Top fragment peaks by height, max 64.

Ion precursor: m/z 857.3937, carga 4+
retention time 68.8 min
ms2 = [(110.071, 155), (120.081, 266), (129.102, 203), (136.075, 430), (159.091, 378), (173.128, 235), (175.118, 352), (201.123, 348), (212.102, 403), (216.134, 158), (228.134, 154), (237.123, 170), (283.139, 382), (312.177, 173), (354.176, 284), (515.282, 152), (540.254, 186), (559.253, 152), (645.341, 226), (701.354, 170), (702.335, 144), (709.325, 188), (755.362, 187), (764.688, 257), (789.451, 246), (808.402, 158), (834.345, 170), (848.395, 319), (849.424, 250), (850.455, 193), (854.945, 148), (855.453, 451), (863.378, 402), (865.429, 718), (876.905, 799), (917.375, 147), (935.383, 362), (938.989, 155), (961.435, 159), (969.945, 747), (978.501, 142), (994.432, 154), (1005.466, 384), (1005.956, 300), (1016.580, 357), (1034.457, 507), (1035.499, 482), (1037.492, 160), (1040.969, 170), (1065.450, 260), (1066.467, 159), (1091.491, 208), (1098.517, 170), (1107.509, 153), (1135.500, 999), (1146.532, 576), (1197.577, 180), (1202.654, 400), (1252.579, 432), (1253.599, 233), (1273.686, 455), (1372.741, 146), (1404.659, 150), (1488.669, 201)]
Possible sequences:
- SDSC[Carbamidomethyl]REVTVTPNAAWGGEGSLGC[Carbamidomethyl]GIGYGYLHR, almost certain
Modified residues: carbamidomethylation on C4 and carbamidomethylation on C23 | Elemental formula: C145H220N44O49S2 | Theoretical neutral mass: 3425.5517 Da | Share of listed intensity explained: 63% | Source protein: Golgi reassembly-stacking protein 1 (GORASP1, Q9BQQ3) | Position in protein: 170-201 | Measured neutral mass: 3425.546 Da
Peak annotations:
110.071,imm H
136.075,imm Y
159.091,imm W
173.128,VT-CO internal
175.118,y1
201.123,VT internal
212.102,PN internal
228.134,GIG internal
283.139,PNA internal
312.177,y2
354.176,PNAA internal
540.254,PNAAW internal
559.253,b10-H2O++
645.341,y5
709.325,b13++
755.362,y14++
764.688,y22+++
808.402,y6
834.345,b7
848.395,y16++
865.429,y7
876.905,y17++
917.375,b8-H2O
935.383,b8
961.435,y18-NH3++
969.945,y18++
978.501,y8
1005.466,y19++
1034.457,b9
1040.969,y20++
1107.509,a10
1135.500,b10
1146.532,y22++
1252.579,y11
1488.669,b14

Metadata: The sample was sourced from Homo sapiens. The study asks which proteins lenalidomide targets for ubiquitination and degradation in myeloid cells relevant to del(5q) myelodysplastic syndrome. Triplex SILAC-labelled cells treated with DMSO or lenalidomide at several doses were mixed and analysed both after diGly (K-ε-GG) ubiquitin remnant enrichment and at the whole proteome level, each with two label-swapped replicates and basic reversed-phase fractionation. Sample details: extract: whole proteome; method: triplex SILAC (light/medium/heavy), basic reversed-phase fractionation, Q Exactive; silac mix: light lenalidomide 1 uM, medium lenalidomide 10 uM, heavy DMSO; fraction: 13. The proteins underwent trypsin digestion. Fragmentation: HCD.